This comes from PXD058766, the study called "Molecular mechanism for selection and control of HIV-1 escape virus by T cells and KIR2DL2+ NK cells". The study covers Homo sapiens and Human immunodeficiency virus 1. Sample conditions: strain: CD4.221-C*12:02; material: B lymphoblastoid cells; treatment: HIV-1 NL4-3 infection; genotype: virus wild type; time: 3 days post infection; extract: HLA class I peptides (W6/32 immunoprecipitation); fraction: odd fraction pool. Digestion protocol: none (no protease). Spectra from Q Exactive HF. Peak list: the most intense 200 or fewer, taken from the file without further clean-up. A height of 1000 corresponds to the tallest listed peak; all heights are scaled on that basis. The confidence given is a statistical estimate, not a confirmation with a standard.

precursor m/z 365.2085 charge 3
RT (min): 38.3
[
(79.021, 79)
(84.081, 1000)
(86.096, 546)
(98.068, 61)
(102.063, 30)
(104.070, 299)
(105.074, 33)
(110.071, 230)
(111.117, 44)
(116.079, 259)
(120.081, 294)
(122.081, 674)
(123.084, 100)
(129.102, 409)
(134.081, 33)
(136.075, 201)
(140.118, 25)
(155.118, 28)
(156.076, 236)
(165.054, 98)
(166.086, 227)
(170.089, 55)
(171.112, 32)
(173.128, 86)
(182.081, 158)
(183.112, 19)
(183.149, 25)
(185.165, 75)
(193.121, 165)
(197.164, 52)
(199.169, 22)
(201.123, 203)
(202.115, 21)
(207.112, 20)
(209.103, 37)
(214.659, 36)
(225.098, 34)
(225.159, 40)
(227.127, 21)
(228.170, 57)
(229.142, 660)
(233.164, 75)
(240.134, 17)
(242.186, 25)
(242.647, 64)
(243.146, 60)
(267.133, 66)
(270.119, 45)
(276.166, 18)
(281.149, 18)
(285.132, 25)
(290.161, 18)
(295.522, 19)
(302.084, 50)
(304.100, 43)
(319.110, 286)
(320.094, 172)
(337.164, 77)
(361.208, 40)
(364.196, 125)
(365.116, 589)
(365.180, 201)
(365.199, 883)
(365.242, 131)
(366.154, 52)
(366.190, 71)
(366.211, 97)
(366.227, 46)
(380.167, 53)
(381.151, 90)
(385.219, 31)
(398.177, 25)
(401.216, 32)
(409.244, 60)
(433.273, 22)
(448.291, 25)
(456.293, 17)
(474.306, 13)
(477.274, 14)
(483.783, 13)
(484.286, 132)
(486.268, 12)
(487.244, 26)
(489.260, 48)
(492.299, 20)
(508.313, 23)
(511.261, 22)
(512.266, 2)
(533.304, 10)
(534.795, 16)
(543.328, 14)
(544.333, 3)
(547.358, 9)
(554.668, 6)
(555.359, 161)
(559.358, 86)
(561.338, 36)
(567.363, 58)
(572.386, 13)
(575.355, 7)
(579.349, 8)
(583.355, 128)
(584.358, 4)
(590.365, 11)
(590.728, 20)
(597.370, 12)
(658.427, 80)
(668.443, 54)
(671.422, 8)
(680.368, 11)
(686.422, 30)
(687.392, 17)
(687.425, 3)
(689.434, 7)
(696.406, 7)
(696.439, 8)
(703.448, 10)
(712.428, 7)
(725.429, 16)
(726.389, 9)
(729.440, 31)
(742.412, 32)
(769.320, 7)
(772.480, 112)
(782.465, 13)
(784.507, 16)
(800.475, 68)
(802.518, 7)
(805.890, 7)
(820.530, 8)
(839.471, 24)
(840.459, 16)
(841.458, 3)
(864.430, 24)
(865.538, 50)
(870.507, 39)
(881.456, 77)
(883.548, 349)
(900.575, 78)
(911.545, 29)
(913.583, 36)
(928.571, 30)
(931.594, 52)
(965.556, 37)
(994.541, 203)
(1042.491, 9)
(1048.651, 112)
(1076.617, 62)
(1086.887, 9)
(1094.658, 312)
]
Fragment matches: 86.096 -> Imm-L/I; 110.071 -> Imm-H; 156.076 -> y1+; 185.165 -> a2+; 242.647 -> b4++; 270.119 -> y2+; 380.167 -> y3-H2O+; 381.151 -> y3-NH3+; 398.177 -> y3+; 456.293 -> a4+; 484.286 -> b4+; 489.260 -> y8-NH3++; 511.261 -> y4+; 512.266 -> y4+ isotope; 555.359 -> a5+; 583.355 -> b5+; 584.358 -> b5+ isotope; 668.443 -> a6+; 696.439 -> b6+; 864.430 -> y7-NH3+; 881.456 -> y7+; 994.541 -> y8+
What it could be:
#1 VIRDVLQNH (firm, 99%)
Mods: none
Calculated monoisotopic mass: 1092.6040 Da
Mass error: -0.3 ppm
Intensity explained: 17%
Cleavages seen: 7 of 8
Order not fixed by the main ion series: R3-D4